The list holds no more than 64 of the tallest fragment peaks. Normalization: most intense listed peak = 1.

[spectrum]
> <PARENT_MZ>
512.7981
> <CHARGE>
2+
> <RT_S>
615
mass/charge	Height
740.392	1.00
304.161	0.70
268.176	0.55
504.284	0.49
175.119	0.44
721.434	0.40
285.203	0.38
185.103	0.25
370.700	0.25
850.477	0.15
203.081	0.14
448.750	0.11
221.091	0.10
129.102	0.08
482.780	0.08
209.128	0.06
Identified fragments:
175.119 → y1
268.176 → b2-NH3
285.203 → b2
304.161 → y2
370.700 → y6²⁺
448.750 → y7²⁺
504.284 → parent-NH3²⁺
721.434 → b6
740.392 → y6
850.477 → b7
Potential peptides:
1. KRPPLEER (confidence 98%)
PTMs: none | Theoretical neutral mass: 1023.5825 Da | Error: -0.9 ppm | Share of listed intensity explained: 86% | Organism: Escherichia coli | Measured neutral mass: 1023.582 Da | Order taken from the database: P3-E6

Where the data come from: Sample species: Escherichia coli. Protease: trypsin. The measurements were made on Orbitrap Astral.